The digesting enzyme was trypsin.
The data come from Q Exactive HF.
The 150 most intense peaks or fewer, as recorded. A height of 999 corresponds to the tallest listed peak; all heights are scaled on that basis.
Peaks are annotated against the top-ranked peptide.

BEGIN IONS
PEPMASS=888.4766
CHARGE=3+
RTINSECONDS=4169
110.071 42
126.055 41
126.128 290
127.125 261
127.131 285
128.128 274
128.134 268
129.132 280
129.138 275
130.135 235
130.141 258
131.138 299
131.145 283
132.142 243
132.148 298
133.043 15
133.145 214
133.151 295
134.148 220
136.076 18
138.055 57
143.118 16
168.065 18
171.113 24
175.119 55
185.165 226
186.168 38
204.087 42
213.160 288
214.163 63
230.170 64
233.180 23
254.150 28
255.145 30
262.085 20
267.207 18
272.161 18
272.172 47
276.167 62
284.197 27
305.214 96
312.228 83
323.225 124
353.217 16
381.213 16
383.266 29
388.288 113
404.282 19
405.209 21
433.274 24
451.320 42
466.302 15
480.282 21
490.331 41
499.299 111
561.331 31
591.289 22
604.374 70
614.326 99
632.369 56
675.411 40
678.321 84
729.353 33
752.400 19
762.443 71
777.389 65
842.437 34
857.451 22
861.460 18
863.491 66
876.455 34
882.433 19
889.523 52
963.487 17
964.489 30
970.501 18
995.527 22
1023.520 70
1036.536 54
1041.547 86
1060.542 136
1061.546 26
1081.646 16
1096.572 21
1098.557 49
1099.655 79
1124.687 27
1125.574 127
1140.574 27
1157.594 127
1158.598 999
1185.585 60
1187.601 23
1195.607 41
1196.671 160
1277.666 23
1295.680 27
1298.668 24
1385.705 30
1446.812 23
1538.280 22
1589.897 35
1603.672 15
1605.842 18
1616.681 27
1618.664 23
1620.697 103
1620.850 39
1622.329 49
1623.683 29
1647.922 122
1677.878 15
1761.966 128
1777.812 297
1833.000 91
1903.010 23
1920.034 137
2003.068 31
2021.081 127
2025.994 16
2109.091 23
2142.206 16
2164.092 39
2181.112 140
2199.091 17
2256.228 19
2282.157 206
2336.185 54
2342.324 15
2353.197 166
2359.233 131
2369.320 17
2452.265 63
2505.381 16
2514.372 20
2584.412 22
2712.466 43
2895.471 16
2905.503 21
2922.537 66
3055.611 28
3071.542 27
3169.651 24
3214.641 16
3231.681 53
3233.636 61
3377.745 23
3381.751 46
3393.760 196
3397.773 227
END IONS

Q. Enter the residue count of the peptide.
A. Residues: 22.

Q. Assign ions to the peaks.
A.
m/z 175.119: y1
m/z 276.167: y2
m/z 405.209: y3
m/z 591.289: y4
m/z 678.321: y5
m/z 777.389: y6
m/z 876.455: y7
m/z 963.487: y8
m/z 1060.542: y9
m/z 1157.594: y10
m/z 1589.897: y11
m/z 213.160: b2
m/z 312.228: b3
m/z 383.266: b4
m/z 1140.574: y10-NH3
m/z 2003.068: y16-NH3
m/z 466.302: b5-H2O
m/z 185.165: a2
m/z 133.043: imm(C(cam))
m/z 305.214: cleaved tag
m/z 126.128: tag reporter
m/z 127.125: tag reporter
m/z 127.131: tag reporter
m/z 128.128: tag reporter
m/z 128.134: tag reporter
m/z 129.132: tag reporter
m/z 129.138: tag reporter
m/z 130.135: tag reporter
m/z 130.141: tag reporter
m/z 131.138: tag reporter
m/z 131.145: tag reporter
m/z 132.142: tag reporter
m/z 132.148: tag reporter
m/z 133.145: tag reporter
m/z 133.151: tag reporter
m/z 134.148: tag reporter
m/z 186.168: a2 isotope
m/z 214.163: b2 isotope
m/z 1061.546: y9 isotope

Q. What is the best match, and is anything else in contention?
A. VLVATC(cam)TSANGK(tmtpro)PPSVVSWETR
Estimated probability: 99%